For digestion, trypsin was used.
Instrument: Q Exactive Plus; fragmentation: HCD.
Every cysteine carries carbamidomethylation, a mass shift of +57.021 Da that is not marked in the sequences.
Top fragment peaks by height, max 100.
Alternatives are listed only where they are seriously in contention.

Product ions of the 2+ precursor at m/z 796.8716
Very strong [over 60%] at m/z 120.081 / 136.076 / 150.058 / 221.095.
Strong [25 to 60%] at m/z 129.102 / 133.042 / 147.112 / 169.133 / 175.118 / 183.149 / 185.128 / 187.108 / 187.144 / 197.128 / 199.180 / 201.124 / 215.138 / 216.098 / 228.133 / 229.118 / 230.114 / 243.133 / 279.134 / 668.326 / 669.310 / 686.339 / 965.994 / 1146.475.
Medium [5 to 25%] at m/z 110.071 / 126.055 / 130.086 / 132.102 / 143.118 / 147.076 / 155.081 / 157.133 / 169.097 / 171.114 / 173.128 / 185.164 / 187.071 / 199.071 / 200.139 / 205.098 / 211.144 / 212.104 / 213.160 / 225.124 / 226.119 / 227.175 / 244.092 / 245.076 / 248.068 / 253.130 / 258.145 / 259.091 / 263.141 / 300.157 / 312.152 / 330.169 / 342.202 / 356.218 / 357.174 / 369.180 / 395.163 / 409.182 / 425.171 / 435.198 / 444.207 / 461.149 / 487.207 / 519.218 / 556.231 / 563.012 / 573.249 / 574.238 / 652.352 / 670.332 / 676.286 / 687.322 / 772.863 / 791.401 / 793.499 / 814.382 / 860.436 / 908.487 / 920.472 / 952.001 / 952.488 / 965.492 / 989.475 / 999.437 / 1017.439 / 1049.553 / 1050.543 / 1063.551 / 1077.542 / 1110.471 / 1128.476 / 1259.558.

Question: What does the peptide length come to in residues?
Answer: Peptide length = 14 residues.

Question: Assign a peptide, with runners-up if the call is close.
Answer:
#1 ELSENISDEELLAM | 0.99

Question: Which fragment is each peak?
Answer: 150.058 y1 | 221.095 y2 | 243.133 b2 | 330.169 b3 | 573.249 b5 | 686.339 b6 | 1017.439 b9 | 1146.475 b10 | 1259.558 b11 | 225.124 b2-H2O | 312.152 b3-H2O | 556.231 b5-NH3 | 668.326 b6-H2O | 669.310 b6-NH3 | 999.437 b9-H2O | 1128.476 b10-H2O | 215.138 a2 | 356.218 internal ELL | 357.174 internal ENI | 444.207 internal LSEN | 461.149 internal SDEE

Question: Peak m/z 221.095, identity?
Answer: m/z 221.095 corresponds to y2, i.e. the last 2 residues (AM), charge 1+.